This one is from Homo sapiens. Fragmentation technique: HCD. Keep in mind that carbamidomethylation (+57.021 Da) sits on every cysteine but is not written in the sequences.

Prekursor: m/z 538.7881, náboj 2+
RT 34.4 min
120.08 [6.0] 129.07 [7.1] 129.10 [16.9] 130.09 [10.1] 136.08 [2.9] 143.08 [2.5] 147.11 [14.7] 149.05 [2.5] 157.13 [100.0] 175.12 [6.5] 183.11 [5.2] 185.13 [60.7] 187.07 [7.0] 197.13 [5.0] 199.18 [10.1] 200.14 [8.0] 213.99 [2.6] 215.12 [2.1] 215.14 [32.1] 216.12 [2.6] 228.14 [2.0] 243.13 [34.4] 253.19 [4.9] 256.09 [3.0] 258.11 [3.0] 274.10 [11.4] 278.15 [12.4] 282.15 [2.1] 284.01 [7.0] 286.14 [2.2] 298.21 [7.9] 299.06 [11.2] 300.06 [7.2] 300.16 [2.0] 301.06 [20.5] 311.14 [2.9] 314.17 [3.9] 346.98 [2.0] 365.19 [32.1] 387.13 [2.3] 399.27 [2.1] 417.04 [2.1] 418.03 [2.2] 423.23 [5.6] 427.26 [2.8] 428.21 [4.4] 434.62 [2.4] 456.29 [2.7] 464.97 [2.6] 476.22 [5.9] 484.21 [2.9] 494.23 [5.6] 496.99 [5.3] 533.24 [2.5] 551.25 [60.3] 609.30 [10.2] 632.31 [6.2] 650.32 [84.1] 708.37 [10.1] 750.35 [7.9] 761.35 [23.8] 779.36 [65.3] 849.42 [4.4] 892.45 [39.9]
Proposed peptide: ALIEVGESMK
Posterior probability: 99%
Other candidates: none in contention
Modifications: none
Formula: C46H81N11O16S
Calculated mass: 1075.5583 Da
Error: +3.1 ppm
Share of listed intensity explained: 76%
Cleavages seen: 8 of 9
Species: Homo sapiens
Precursor neutral mass: 1075.562 Da
Peak labels:
120.08 [6.0][?] 129.07 [7.1][?] 129.10 [16.9][y1-H2O] 130.09 [10.1][y1-NH3] 136.08 [2.9][?] 143.08 [2.5][?] 147.11 [14.7][y1] 149.05 [2.5][?] 157.13 [100.0][a2] 175.12 [6.5][?] 183.11 [5.2][?] 185.13 [60.7][b2] 187.07 [7.0][int GE] 197.13 [5.0][?] 199.18 [10.1][?] 200.14 [8.0][?] 213.99 [2.6][?] 215.12 [2.1][?] 215.14 [32.1][int IE-CO] 216.12 [2.6][?] 228.14 [2.0][?] 243.13 [34.4][int IE] 253.19 [4.9][?] 256.09 [3.0][int GES-H2O] 258.11 [3.0][?] 274.10 [11.4][int GES] 278.15 [12.4][y2] 282.15 [2.1][?] 284.01 [7.0][?] 286.14 [2.2][int EVG] 298.21 [7.9][b3] 299.06 [11.2][?] 300.06 [7.2][?] 300.16 [2.0][?] 301.06 [20.5][?] 311.14 [2.9][?] 314.17 [3.9][?] 346.98 [2.0][?] 365.19 [32.1][y3] 387.13 [2.3][?] 399.27 [2.1][?] 417.04 [2.1][?] 418.03 [2.2][?] 423.23 [5.6][?] 427.26 [2.8][b4] 428.21 [4.4][?] 434.62 [2.4][?] 456.29 [2.7][?] 464.97 [2.6][?] 476.22 [5.9][y4-H2O] 484.21 [2.9][?] 494.23 [5.6][y4] 496.99 [5.3][?] 533.24 [2.5][y5-H2O] 551.25 [60.3][y5] 609.30 [10.2][?] 632.31 [6.2][y6-H2O] 650.32 [84.1][y6] 708.37 [10.1][?] 750.35 [7.9][?] 761.35 [23.8][y7-H2O] 779.36 [65.3][y7] 849.42 [4.4][?] 892.45 [39.9][y8]